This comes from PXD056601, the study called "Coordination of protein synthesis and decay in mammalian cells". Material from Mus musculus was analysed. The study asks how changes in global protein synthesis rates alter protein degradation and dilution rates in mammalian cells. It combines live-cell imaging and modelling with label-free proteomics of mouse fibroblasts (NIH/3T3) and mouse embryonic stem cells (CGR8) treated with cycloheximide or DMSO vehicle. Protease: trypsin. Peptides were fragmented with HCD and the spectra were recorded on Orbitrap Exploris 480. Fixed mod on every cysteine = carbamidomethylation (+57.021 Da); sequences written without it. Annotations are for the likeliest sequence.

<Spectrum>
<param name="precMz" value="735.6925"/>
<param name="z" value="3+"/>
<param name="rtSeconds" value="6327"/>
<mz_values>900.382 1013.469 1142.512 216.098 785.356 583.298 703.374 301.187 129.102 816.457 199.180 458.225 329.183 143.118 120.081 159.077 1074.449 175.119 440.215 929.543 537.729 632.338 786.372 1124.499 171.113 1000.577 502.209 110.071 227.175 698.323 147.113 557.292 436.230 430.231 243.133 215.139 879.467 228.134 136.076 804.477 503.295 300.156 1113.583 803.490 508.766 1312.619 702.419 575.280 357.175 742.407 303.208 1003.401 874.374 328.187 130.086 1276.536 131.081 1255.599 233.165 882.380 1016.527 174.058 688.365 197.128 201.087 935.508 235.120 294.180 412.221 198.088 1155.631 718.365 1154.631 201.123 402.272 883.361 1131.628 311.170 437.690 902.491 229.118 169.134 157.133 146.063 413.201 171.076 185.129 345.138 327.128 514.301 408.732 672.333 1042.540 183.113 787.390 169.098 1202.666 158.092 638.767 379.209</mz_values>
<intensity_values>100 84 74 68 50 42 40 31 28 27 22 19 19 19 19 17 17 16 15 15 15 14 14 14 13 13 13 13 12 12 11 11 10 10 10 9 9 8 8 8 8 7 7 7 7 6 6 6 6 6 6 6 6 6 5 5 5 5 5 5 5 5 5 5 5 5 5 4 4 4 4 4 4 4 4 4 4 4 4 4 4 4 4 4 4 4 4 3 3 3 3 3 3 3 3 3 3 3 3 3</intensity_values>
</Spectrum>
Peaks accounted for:
147.113,y1+
503.295,y4+
632.338,y5+
703.374,y6+
816.457,y7+
408.732,y7++
929.543,y8+
1000.577,y9+
1131.628,y10+
1202.666,y11+
174.058,b1+
874.374,b8+
437.690,b8++
1003.401,b9+
502.209,b9++
1074.449,b10+
537.729,b10++
1276.536,b12+
638.767,b12++
129.102,y1-H2O+
130.086,y1-NH3+
146.063,a1+
Candidate peptides:
  (ac)-MDNSGKQAEAMALLAEAERK - 99%
Molecular formula: C90H153N27O33S2; Theoretical neutral mass: 2204.0566 Da; Share of listed intensity explained: 20%; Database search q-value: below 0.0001; Protein match: Alpha-soluble NSF attachment protein (Napa, Q9DB05); Position in protein: 1-20; Neutral mass: 2204.056 Da; Residues whose order the peaks leave open: D2-A8, A17-R19
Likely interfering peptide: TGGLEIDSDFGGFR, 2+, precursor 735.84. Ions: b2+ 159.077, y1+ 175.119, b3+ 216.098, b4+ 329.183, y3+ 379.209, y4+ 436.230, b5+ 458.225, y5+ 583.298, y6+ 698.323, y7+ 785.356, y8+ 900.382, y9+ 1013.469, y10+ 1142.512, y11+ 1255.599, y12+ 1312.619